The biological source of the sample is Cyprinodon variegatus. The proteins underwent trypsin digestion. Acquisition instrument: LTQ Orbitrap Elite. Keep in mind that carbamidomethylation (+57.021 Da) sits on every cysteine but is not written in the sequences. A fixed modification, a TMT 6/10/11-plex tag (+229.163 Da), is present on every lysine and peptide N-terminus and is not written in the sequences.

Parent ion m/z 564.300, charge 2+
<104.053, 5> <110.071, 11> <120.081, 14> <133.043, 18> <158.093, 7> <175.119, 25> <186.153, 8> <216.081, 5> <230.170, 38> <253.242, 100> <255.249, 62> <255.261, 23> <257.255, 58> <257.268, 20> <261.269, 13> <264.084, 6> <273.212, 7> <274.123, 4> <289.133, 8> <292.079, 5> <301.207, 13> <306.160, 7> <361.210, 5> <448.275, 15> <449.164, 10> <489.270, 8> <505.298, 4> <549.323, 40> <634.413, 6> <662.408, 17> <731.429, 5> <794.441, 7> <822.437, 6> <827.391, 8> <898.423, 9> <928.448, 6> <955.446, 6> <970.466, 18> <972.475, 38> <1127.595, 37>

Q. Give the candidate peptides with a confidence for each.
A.
1. AFTLCMR (99%)

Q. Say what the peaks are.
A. [(104.05, "Imm-M"), (120.08, "Imm-F"), (133.04, "Imm-C(cam)"), (158.09, "y1-NH3+"), (175.12, "y1+"), (230.17, "cleaved tag"), (273.21, "a1+"), (289.13, "y2-NH3+"), (301.21, "b1+"), (306.16, "y2+"), (448.28, "b2+"), (449.16, "y3-NH3+"), (549.32, "b3+"), (634.41, "a4+"), (662.41, "b4+"), (794.44, "a5+"), (822.44, "b5+"), (827.39, "y6+"), (1127.60, "parent+")]

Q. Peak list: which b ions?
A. b1, b2, b3, b4 and b5.

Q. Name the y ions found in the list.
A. y1, y2 and y6.

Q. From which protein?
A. Pentraxin family member (A0A3Q2FKW4), residues 62 to 68 (not unique: other genes encoding it, 3).